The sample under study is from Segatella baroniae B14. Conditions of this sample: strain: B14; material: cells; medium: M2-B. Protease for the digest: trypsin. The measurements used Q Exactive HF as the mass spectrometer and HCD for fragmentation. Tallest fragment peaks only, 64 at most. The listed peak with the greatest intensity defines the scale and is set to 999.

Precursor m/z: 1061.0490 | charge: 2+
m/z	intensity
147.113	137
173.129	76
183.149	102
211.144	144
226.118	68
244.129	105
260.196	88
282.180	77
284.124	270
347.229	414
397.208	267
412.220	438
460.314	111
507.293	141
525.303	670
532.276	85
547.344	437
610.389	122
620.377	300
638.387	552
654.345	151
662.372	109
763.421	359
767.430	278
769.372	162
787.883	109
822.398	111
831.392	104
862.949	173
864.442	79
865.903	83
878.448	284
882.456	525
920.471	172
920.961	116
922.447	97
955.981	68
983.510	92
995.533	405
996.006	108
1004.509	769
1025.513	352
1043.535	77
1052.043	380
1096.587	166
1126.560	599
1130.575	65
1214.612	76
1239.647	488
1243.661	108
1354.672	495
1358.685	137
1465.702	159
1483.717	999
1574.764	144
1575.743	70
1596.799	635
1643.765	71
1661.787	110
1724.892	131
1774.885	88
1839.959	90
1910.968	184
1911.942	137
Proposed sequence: IPADKIEDLTFDTDSISIK
P(correct): 99%
Lower-ranked matches: none close
PTMs: none; Theoretical neutral mass: 2120.0889 Da; Protein's organism: Segatella baroniae; Neutral mass: 2120.083 Da
Peak annotations: 147.113 (y1), 260.196 (y2), 347.229 (y3), 460.314 (y4), 547.344 (y5), 662.372 (y6), 763.421 (y7), 878.448 (y8), 1025.513 (y9), 1126.560 (y10), 1239.647 (y11), 1354.672 (y12), 1483.717 (y13), 1596.799 (y14), 1724.892 (y15), 862.949 (y15++), 920.471 (y16++), 1910.968 (y17), 955.981 (y17++), 1004.509 (y18++), 211.144 (b2), 282.180 (b3), 397.208 (b4), 525.303 (b5), 638.387 (b6), 767.430 (b7), 882.456 (b8), 995.533 (b9), 1096.587 (b10), 1243.661 (b11), 1358.685 (b12), 1574.764 (b14), 787.883 (b14++), 1661.787 (b15), 831.392 (b15++), 1774.885 (b16), 1465.702 (y13-H2O), 507.293 (b5-H2O), 620.377 (b6-H2O), 864.442 (b8-H2O), 1643.765 (b15-H2O), 822.398 (b15-H2O++), 922.447 (b17-H2O++), 183.149 (a2), 610.389 (a6), 1052.043 (prec-H2O++), 244.129 (int. DK), 284.124 (int. PAD), 412.220 (int. PADK), 654.345 (int. PADKIE)